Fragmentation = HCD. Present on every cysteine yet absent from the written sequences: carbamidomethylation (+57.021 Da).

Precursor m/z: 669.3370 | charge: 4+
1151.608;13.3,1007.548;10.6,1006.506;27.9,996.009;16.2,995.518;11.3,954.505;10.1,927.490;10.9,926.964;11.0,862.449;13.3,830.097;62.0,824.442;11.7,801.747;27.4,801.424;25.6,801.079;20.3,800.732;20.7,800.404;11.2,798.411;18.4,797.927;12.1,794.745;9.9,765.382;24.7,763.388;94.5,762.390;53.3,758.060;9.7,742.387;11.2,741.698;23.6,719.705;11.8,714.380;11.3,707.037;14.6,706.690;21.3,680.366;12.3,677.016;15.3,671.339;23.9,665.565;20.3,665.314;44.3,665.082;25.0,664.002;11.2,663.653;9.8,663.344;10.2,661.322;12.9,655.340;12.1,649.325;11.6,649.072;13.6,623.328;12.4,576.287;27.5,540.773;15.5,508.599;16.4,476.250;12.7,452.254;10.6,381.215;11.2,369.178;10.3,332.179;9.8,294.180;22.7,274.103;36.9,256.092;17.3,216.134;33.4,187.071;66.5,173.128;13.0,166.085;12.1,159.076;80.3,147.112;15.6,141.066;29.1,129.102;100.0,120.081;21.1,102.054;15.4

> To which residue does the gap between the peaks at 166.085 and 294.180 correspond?
It works out to 128.095, which fits lysine (K) (residue mass 128.095).

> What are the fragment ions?
y1 +F = 166.09 | y2 +K = 294.18 | y3 +S = 381.22 | y4 +A = 452.25 | y6 +PN = 663.34 | y6(2+) = 332.18 | y14(2+) = 762.39 | y14(3+) = 508.60 | y17(2+) +EEA = 926.96 | y18(3+) +H = 664.00 | y19(3+) +K = 706.69 | y21(3+) +GI = 763.39 | y22(3+) +L = 801.08 | y23(3+) +S = 830.10 | b2 +GE = 187.07 | b3 +S = 274.10 | b9(2+) = 476.25 | b10(2+) +E = 540.77 | b11(2+) +A = 576.29 | b19(2+) = 1006.51 | b19(3+) = 671.34 | b21(3+) +PN = 741.70 | b22(3+) +A = 765.38 | b3-18 = 256.09 | b4-18 = 369.18 | a2 = 159.08 | parent-17(4+) = 665.08 | SK internal = 216.13 | imm(E) = 102.05 | imm(F) = 120.08

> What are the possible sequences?
GESLGIKHEEAPGHRPTTNPNASKF, very high, 99%

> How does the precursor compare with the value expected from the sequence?
Referenced to the computed m/z of 669.3388, the error is -2.6 ppm.

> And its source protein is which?
Cysteine and glycine-rich protein 1 (CSRP1, P21291), residues 85 to 109.

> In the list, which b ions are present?
b2, b3, b9, b10, b11, b19, b21 and b22.

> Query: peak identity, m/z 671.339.
Identity of m/z 671.339: b19(3+) - the first 19 residues (GESLGIKHEEAPGHRPTTN), charge 3+.